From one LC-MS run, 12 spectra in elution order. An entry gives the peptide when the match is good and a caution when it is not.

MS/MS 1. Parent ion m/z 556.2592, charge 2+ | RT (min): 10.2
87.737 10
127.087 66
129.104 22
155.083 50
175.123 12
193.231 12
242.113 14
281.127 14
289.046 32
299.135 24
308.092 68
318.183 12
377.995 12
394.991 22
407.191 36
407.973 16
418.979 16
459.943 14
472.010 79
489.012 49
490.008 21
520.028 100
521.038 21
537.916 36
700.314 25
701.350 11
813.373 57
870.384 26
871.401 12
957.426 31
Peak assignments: 318.18 = y3 +GNK, 700.31 = y7, 813.37 = y8 +P[+15.9949], 407.19 = y8^2, 870.38 = y9 +G, 957.43 = y10 +S, 155.08 = b2 +GP, 242.11 = b3 +S, 299.14 = b4 +G, 129.10 = y1-H2O, 281.13 = b4-H2O, 127.09 = a2
Match: GPSGP[+15.9949]P[+15.9949]GPDGNK, 0.35

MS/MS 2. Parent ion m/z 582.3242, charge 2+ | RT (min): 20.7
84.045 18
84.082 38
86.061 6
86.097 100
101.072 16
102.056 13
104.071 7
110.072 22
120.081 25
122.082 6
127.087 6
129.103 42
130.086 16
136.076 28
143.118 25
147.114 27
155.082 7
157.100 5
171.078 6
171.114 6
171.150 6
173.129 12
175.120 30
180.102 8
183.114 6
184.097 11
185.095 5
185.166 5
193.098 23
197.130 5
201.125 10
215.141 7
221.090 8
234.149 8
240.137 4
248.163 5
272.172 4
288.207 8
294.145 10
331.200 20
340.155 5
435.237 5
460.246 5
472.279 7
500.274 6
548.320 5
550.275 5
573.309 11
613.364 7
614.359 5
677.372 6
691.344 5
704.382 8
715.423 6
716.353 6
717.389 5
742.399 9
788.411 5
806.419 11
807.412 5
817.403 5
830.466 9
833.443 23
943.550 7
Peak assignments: 147.11 = y1 +K, 234.15 = y2 +S, 331.20 = y3 +P, 460.25 = y4 +E, 830.47 = y7 +DK[+14.0157]L, 943.55 = y8 +L, 472.28 = y8^2, 221.09 = b2 +GY, 833.44 = b7, 129.10 = y1-H2O, 130.09 = y1-NH3, 193.10 = a2, 573.31 = precursor-H2O^2, 500.27 = internal-DK[+14.0157]LE, 84.05 = immonium E-H2O, 84.08 = immonium K-NH3, 86.10 = immonium L/I, 102.06 = immonium E, 136.08 = immonium Y
Match: GYLDK[+14.0157]LEPSK, 0.70 / GYLD[+14.0157]KLEPSK, 0.15
Localization is not certain.

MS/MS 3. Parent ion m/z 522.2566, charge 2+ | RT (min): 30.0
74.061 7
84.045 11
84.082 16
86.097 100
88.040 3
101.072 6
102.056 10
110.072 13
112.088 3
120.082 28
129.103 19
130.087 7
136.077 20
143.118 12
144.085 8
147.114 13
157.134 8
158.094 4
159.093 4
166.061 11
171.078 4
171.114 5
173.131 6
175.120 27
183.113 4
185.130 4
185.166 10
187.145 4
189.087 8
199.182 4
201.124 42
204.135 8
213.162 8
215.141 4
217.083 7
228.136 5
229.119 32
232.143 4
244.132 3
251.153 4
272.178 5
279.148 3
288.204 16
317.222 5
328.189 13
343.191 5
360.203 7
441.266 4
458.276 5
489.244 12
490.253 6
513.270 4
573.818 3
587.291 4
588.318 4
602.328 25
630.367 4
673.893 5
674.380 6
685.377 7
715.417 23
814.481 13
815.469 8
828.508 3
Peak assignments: 147.11 = y1 +K, 204.14 = y2 +G, 317.22 = y3 +L, 166.06 = b1 +[+27.9949]-H, 279.15 = b2 +L, 129.10 = y1-H2O, 130.09 = y1-NH3, 251.15 = a2, 490.25 = precursor-CH4SO^2, 84.08 = immonium K-NH3, 86.10 = immonium L/I, 88.04 = immonium D, 110.07 = immonium H, 159.09 = immonium W
Match: [+27.9949]-HLM[+15.9949]WDLGK, 0.40

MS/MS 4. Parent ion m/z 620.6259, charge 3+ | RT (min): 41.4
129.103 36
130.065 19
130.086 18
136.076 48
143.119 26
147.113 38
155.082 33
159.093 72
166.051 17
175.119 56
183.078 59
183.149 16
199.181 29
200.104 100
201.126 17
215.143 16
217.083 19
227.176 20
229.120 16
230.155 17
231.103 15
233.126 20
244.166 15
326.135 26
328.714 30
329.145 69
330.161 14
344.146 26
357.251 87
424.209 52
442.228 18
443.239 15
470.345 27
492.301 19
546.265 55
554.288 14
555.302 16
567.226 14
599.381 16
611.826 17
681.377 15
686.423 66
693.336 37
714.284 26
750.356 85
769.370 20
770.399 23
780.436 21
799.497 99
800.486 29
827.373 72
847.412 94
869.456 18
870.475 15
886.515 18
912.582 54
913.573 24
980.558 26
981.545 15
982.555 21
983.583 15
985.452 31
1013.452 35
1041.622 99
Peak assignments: 175.12 = y1 +R, 546.27 = y5, 693.34 = y6 +F, 750.36 = y7 +G, 847.41 = y8 +P, 424.21 = y8^2, 714.28 = b6, 827.37 = b7 +L, 1013.45 = b8 +W, 217.08 = a2, 985.45 = a8, 159.09 = immonium W
Match: DEAGH[+57.0215]FLWPGFGENAR, 0.40 / DE[+57.0215]AGHFLWPGFGENAR, 0.15 / D[+57.0215]EAGHFLWPGFGENAR, 0.10 / [+57.0215]-DEAGHFLWPGFGENAR, 0.10
Localization is not certain.

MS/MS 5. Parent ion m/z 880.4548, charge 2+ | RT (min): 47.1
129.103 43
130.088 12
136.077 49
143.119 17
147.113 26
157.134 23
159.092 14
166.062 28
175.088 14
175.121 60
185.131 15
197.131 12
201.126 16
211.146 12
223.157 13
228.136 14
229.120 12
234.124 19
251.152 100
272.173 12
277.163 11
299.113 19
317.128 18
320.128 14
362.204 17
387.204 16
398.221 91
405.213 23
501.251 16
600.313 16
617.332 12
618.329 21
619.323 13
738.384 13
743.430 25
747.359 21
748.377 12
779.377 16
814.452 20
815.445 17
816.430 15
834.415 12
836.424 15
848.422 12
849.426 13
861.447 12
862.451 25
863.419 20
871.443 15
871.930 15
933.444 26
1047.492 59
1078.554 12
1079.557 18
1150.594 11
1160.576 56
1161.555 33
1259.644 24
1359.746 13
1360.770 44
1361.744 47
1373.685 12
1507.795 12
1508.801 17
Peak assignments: 175.12 = y1 +R, 405.21 = y3 +TE, 618.33 = y5 +NV, 747.36 = y6 +E, 933.44 = y7 +W, 1047.49 = y8 +N, 1160.58 = y9 +I, 1259.64 = y10 +V, 1373.69 = y11 +N, 185.13 = b2 +AI, 387.20 = b3 +W[+15.9949], 501.25 = b4 +N, 600.31 = b5 +V, 779.38 = y12-H2O^2, 836.42 = y13-NH3^2, 157.13 = a2, 871.44 = precursor-H2O^2, 871.93 = precursor-NH3^2, 159.09 = immonium W
Match: AIW[+15.9949]NVINWENVTER, 0.40

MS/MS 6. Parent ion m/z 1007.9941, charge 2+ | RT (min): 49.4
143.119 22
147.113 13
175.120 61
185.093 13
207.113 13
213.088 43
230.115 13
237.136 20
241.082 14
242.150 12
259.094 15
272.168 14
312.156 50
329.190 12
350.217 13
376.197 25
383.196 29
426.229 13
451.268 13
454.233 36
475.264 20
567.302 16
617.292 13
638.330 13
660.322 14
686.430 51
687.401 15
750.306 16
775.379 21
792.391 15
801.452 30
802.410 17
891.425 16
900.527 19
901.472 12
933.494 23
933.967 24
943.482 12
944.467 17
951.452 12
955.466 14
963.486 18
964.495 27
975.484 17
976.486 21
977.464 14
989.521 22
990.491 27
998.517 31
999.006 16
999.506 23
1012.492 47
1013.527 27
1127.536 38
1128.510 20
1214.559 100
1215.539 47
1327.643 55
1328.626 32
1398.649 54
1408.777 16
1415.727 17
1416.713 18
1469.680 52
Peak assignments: 175.12 = y1 +R, 376.20 = y3 +SN, 475.26 = y4 +V, 792.39 = y6 +W[+31.9898]V, 955.47 = y7 +Y, 1012.49 = y8 +G, 1214.56 = y10 +SD, 1327.64 = y11 +L, 1398.65 = y12 +A, 1469.68 = y13 +A, 617.29 = b6, 775.38 = y6-NH3, 207.11 = a2, 242.15 = internal-VAA, 312.16 = internal-PDV, 383.20 = internal-PDVA, 454.23 = internal-PDVAA
Match: AYPDVAALSDGYW[+31.9898]VVSNR, 0.85
Explained intensity: 39%
Residues the ladder does not order: A1-V5, S9-D10, W13-V14, S16-N17

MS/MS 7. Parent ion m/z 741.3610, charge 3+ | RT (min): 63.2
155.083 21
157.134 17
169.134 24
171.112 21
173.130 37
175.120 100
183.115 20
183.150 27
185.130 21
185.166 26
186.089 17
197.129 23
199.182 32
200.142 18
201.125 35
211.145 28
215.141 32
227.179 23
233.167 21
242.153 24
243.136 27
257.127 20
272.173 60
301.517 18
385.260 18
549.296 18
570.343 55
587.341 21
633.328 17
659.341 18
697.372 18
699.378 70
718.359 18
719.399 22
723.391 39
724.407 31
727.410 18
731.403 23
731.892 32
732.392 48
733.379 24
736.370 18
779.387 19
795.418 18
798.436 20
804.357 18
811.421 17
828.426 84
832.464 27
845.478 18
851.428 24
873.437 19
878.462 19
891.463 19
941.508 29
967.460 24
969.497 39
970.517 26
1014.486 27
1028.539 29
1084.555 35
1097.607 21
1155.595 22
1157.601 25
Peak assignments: 175.12 = y1 +R, 272.17 = y2 +P, 385.26 = y3 +L, 570.34 = y5 +GQ, 699.38 = y6 +E, 828.43 = y7 +E, 941.51 = y8 +L, 1028.54 = y9 +S, 1157.60 = y10 +E, 171.11 = b2 +GL
Match: GLENM[+15.9949]GADFLESLEEGQLPR via the M+1 peak, 0.99
Explained intensity: 28%
Residues the ladder does not order: G1-L2, E3-L10, G16-Q17

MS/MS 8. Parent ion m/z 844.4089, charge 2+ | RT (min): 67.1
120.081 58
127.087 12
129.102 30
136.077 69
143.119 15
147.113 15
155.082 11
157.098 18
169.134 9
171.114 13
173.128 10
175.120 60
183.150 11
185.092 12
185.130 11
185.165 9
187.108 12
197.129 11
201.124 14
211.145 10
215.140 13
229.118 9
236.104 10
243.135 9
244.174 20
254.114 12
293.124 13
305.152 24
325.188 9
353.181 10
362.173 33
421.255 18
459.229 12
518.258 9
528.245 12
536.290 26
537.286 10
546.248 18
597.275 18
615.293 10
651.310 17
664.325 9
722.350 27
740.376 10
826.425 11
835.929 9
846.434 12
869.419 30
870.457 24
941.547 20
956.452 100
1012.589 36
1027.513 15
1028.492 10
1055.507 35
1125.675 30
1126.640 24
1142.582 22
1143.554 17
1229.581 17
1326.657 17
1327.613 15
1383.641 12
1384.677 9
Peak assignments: 175.12 = y1 +R, 421.26 = y3 +FV, 536.29 = y4 +D, 651.31 = y5 +D, 722.35 = y6 +A, 869.42 = y7 +F, 956.45 = y8 +S, 1055.51 = y9 +V, 1229.58 = y11 +SS, 615.29 = y11^2, 1326.66 = y12 +P, 1383.64 = y13 +G, 305.15 = b2 +[+27.9949]-LY, 362.17 = b3 +G, 459.23 = b4 +P, 546.25 = b5 +S, 528.25 = b5-H2O, 127.09 = internal-GP-CO, 155.08 = internal-GP, 157.10 = internal-PS-CO, 185.09 = internal-PS, 187.11 = internal-SV, 120.08 = immonium F, 136.08 = immonium Y
Match: [+27.9949]-LYGPSSVSFADDFVR, 0.90
Explained intensity: 53%
Residues the ladder does not order: L1-Y2, F13-V14

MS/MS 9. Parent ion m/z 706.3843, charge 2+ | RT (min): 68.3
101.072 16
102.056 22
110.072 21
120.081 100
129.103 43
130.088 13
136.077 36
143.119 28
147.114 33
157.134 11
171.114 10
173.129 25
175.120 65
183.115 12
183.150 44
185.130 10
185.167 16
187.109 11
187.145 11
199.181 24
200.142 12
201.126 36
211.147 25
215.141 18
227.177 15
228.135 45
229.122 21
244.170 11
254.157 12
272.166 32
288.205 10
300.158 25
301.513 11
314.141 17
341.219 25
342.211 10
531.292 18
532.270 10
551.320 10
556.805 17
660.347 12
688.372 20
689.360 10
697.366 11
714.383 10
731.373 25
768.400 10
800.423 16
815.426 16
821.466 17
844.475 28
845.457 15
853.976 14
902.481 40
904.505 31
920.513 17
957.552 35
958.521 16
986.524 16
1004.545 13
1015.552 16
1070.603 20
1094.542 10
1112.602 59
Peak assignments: 147.11 = y1 +K, 551.32 = y5, 714.38 = y6 +Y, 815.43 = y7 +T, 1015.55 = y9 +LS, 1112.60 = y10 +P, 556.81 = y10^2, 300.16 = b3 +[+27.9949]-TGL, 129.10 = y1-H2O, 130.09 = y1-NH3, 102.06 = a1, 272.17 = a3, 697.37 = precursor-H2O^2, 120.08 = immonium F, 136.08 = immonium Y
Match: [+27.9949]-TGLPLSTYFSAVK, 0.75

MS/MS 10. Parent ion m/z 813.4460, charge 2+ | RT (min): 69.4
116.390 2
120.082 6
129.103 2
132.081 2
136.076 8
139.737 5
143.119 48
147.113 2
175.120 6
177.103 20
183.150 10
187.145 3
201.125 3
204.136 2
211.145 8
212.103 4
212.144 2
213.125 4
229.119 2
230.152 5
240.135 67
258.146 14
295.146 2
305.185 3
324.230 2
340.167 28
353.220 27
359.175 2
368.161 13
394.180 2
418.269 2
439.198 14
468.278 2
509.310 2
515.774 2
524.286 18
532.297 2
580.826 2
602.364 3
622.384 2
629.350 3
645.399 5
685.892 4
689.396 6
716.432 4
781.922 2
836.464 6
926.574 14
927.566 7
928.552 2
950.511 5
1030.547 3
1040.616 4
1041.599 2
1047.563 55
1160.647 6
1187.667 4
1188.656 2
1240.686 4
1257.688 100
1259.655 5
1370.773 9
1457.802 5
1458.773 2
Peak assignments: 147.11 = y1 +K, 204.14 = y2 +G, 305.19 = y3 +T, 418.27 = y4 +L, 645.40 = y7 +GGL, 716.43 = y8 +A, 926.57 = y10 +PL, 1040.62 = y11 +N, 1187.67 = y12 +F, 368.16 = b2 +[+57.0215]-FY, 439.20 = b3 +A, 129.10 = y1-H2O, 1240.69 = y13-H2O, 177.10 = a1, 340.17 = a2, 359.18 = internal-FNP, 509.31 = internal-PLAGGL, 120.08 = immonium F, 136.08 = immonium Y
Match: [+57.0215]-FYAFNPLAGGLLTGK, 0.75

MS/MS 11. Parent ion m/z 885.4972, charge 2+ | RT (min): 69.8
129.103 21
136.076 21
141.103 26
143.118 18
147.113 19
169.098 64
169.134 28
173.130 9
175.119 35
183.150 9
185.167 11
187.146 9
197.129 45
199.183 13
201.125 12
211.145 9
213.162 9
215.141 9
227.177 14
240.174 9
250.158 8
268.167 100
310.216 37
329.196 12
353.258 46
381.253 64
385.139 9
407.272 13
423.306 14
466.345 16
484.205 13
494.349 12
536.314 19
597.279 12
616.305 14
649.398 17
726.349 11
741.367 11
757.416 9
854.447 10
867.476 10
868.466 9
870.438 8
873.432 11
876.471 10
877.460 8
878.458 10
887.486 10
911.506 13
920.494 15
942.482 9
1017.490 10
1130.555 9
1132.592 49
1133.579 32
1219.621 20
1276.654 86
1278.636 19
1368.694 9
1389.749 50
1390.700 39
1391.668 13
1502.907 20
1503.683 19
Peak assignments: 147.11 = y1 +K, 407.27 = y3 +FL, 536.31 = y4 +E, 649.40 = y5 +L, 920.49 = y7 +D[+57.0215]V, 1132.59 = y9 +PD, 1219.62 = y10 +S, 1276.65 = y11 +G, 1389.75 = y12 +L, 169.10 = b2 +AP, 268.17 = b3 +V, 381.25 = b4 +I, 129.10 = y1-H2O, 250.16 = b3-H2O, 141.10 = a2, 240.17 = a3, 353.26 = a4, 876.47 = precursor-H2O^2, 169.13 = internal-PV-CO, 185.17 = internal-VI-CO, 197.13 = internal-PV, 199.18 = internal-IL-CO, 213.16 = internal-VI, 227.18 = internal-IL, 310.22 = internal-PVI, 385.14 = internal-PDD[+57.0215], 484.21 = internal-PDD[+57.0215]V
Match: APVILGSPDD[+57.0215]VLEFLK, 0.35 / APVILGSPD[+57.0215]DVLEFLK, 0.35
Localization is not certain.

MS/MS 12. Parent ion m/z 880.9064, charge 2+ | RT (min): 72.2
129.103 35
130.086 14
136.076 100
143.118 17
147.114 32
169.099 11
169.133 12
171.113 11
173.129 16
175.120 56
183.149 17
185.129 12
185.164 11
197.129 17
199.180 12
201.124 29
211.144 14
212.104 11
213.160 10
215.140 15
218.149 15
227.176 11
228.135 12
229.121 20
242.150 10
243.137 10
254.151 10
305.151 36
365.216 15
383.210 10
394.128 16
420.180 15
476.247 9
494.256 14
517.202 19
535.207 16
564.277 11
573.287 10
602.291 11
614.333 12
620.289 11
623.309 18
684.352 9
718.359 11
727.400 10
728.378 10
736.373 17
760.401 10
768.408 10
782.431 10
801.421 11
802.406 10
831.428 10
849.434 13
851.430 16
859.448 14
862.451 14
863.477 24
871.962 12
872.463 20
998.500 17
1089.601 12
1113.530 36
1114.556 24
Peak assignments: 147.11 = y1 +K, 218.15 = y2 +A, 365.22 = y3 +F, 494.26 = y4 +E, 623.31 = y5 +E, 736.37 = y6 +I, 851.43 = y7 +D, 998.50 = y8 +F, 1113.53 = y9 +D, 305.15 = b2 +[+27.9949]-LY, 420.18 = b3 +D, 535.21 = b4 +D, 129.10 = y1-H2O, 130.09 = y1-NH3, 201.12 = y2-NH3, 476.25 = y4-H2O, 517.20 = b4-H2O, 394.13 = internal-YDD, 136.08 = immonium Y
Match: [+27.9949]-LYDDIDFDIEEFAK, 0.90
Explained intensity: 43%
Residues the ladder does not order: L1-Y2

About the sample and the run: organism=Homo sapiens. Recorded for this sample: material: kidney biopsy, formalin-fixed paraffin-embedded; clinical group: focal segmental glomerulosclerosis (children). The digestion used trypsin. Spectra from Q Exactive HF, fragmentation method HCD.